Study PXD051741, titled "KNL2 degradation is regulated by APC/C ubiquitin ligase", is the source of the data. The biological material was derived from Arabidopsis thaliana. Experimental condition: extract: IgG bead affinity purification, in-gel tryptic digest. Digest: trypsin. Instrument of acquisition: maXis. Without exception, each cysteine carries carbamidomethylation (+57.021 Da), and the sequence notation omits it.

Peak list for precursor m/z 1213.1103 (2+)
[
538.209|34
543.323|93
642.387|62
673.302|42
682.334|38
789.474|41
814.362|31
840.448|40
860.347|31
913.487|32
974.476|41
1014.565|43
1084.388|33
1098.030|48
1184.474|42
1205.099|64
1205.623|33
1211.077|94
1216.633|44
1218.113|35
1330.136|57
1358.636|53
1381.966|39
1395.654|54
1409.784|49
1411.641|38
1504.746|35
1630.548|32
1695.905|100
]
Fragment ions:
543.32: y5
642.39: y6
789.47: y7
1014.57: y10
1184.47: b11-NH3
1411.64: b13
1695.91: y17
Candidates, best first: {"QPDNFQPSEASPIPGAFVPGLTR": "60%"}
Measured neutral mass: 2424.206 Da